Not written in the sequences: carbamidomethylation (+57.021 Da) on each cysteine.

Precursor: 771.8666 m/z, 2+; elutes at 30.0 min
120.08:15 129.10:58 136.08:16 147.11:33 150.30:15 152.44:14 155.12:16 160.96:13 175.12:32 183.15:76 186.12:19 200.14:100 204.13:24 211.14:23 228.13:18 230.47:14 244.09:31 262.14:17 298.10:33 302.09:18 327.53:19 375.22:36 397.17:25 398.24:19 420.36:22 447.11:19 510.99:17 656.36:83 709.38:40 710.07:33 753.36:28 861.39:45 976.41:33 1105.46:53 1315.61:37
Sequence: NIPLEDGEEDNLGK
Match confidence: 90%
Modifications: none
Elemental formula: C64H103N17O27
Calculated mass: 1541.7209 Da
Error: -1.5 ppm
Explained intensity: 38%
Cleavages seen: 6 of 13
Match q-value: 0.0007
From protein: Dynein heavy chain, cytoplasmic (LOC725068, A0A7M7L8C8)
Organism: Apis mellifera
Neutral mass: 1541.719 Da
Order not fixed by the main ion series: N1-I2, P3-L4, G7-L12
Marked peaks:
120.08 15 ?
129.10 58 y1-H2O
136.08 16 ?
147.11 33 y1
150.30 15 ?
152.44 14 ?
155.12 16 ?
160.96 13 ?
175.12 32 ?
183.15 76 ?
186.12 19 y2-H2O
200.14 100 a2
204.13 24 y2
211.14 23 ?
228.13 18 b2
230.47 14 ?
244.09 31 ?
262.14 17 ?
298.10 33 ?
302.09 18 ?
327.53 19 ?
375.22 36 ?
397.17 25 ?
398.24 19 ?
420.36 22 ?
447.11 19 ?
510.99 17 ?
656.36 83 ?
709.38 40 ?
710.07 33 ?
753.36 28 ?
861.39 45 y8
976.41 33 y9
1105.46 53 y10
1315.61 37 y12

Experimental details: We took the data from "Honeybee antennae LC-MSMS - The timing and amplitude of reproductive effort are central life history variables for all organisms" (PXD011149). The sample was sourced from Apis mellifera. The proteins underwent trypsin digestion. Tandem mass spectra were obtained on Q Exactive.